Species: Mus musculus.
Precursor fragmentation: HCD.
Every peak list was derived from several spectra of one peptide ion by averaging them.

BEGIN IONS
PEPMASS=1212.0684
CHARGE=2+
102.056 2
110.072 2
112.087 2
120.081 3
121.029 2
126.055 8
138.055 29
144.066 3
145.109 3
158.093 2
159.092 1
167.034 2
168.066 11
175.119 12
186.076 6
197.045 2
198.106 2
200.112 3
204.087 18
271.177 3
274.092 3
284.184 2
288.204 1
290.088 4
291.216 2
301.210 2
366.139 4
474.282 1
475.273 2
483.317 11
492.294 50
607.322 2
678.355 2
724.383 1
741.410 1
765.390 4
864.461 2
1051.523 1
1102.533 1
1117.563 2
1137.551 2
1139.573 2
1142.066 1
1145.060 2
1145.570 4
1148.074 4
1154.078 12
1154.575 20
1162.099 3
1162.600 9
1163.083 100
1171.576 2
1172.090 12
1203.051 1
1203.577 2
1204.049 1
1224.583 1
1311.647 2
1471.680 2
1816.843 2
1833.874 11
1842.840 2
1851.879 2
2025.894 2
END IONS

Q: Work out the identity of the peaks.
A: y1 175.12, y2 288.20, y4 492.29, y5 607.32, y6 678.36, y7 765.39, y8 864.46, y10 1137.55, y11 1224.58, y12 1311.65, y13 1471.68, y17 1842.84, b1 301.21, b15 1816.84, y1-17 158.09, y2-17 271.18, y4-18 474.28, y4-17 475.27, b3-98 483.32, b6-98 741.41, b16-98 1833.87, precursor-98^2+ 1163.08, precursor-18^2+ 1203.05, precursor-17^2+ 1203.58, immonium R-17 112.09, immonium F 120.08, immonium W 159.09, intact tag 145.11

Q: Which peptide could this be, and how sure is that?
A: (itraq4)-RLS(ph)GSNLC(cam)SSSWVSADGFLR
Estimated confidence: 0.90
Alternative assignments: (itraq4)-RLSGS(ph)NLC(cam)SSSWVSADGFLR (0.05)

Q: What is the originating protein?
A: Pre-mRNA-processing factor 40 homolog A (Prpf40a, Q9R1C7), residues 32 to 51.